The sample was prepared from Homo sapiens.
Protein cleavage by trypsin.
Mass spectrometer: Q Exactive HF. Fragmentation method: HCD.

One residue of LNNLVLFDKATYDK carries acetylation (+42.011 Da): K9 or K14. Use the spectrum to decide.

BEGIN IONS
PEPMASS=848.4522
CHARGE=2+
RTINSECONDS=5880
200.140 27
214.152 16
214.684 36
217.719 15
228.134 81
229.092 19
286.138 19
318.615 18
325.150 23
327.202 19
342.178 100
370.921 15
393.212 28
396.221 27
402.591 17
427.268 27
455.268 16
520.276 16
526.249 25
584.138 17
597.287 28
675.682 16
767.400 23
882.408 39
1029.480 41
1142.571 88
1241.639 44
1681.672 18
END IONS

Localization to K9 is in line with y4 at 526.249 and y5 at 597.287; localization to K14 is not. It is on K9, making the peptide LNNLVLFDK[+42.0106]ATYDK.

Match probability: 0.99
Ions assigned: a2 (200.140), b2 (228.134), internal-NN (229.092), internal-DK[+42.0106] (286.138), b3-NH3 (325.150), internal-NLV (327.202), b3 (342.178), a4 (427.268), b4 (455.268), y4 (526.249), y5 (597.287), y6 (767.400), y7 (882.408), y8 (1029.480), y9 (1142.571), y10 (1241.639)